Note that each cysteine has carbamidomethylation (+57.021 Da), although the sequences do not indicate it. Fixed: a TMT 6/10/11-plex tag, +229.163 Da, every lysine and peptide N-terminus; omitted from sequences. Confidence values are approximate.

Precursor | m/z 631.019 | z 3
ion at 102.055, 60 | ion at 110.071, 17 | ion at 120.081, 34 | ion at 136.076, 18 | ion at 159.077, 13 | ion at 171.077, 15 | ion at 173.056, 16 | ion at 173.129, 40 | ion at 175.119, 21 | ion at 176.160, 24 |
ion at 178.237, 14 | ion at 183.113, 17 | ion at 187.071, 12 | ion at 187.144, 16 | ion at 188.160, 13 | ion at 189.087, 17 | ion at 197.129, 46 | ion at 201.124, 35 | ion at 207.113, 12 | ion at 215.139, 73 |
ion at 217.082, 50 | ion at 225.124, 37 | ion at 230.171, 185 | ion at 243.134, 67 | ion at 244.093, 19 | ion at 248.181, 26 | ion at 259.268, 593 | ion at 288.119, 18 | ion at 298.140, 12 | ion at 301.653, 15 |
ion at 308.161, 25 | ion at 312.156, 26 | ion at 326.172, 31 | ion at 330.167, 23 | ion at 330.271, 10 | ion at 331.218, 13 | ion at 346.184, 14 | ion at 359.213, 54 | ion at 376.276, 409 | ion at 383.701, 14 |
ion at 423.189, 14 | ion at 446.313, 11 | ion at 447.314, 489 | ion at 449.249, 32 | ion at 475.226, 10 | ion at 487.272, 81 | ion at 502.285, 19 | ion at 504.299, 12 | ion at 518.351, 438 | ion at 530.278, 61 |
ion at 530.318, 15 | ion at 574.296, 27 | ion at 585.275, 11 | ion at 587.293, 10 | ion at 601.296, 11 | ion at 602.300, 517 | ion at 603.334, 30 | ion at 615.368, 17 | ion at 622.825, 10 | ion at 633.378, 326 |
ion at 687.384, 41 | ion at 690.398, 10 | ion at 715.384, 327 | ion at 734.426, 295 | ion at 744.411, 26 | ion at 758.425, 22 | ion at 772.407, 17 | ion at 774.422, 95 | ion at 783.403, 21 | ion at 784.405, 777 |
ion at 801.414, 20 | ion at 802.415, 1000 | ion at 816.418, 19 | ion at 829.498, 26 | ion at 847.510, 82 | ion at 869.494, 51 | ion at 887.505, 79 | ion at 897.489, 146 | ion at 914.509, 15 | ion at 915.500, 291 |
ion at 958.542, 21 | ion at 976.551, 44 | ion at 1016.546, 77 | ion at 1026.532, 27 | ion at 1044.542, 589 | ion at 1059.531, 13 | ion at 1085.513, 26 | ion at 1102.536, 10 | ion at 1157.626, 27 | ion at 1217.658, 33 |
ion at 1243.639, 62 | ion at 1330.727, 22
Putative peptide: EQDLSIELTDAAK
Match probability: 0.99
Modified residues: only the fixed ones
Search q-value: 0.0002
Organism: Bacillus subtilis
Order not shown by the fragments: none
Labelled peaks: [(802.42, "b5"), (784.41, "b5-H2O"), (1044.54, "b7"), (602.30, "b3"), (447.31, "y2"), (518.35, "y3"), (376.28, "y1"), (715.38, "b4"), (633.38, "y4"), (734.43, "y5"), (915.50, "b6"), (230.17, "tag ion"), (897.49, "b6-H2O"), (774.42, "a5"), (847.51, "y6"), (487.27, "b2"), (887.51, "a6"), (1016.55, "a7"), (215.14, "internal LT"), (243.13, "internal IE"), (102.06, "E immonium"), (359.21, "b1"), (217.08, "internal TD"), (197.13, "internal LT-H2O"), (976.55, "y7"), (687.38, "a4"), (173.13, "internal LS-CO"), (225.12, "internal IE-H2O"), (201.12, "internal LS"), (1157.63, "b8"), (1026.53, "b7-H2O"), (312.16, "internal SIE-H2O"), (829.50, "y6-H2O"), (330.17, "internal SIE"), (958.54, "y7-H2O"), (244.09, "internal QD"), (288.12, "internal TDA"), (615.37, "y4-H2O"), (183.11, "internal LS-H2O"), (189.09, "internal TD-CO"), (187.14, "internal LT-CO"), (159.08, "internal DA-CO"), (331.22, "a1"), (187.07, "internal DA"), (585.28, "b3-NH3")]

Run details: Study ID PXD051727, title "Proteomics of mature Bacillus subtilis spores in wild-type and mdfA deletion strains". In terms of species, the sample is from Bacillus subtilis PY79. Proteolysis: trypsin. Acquisition instrument: Orbitrap Fusion.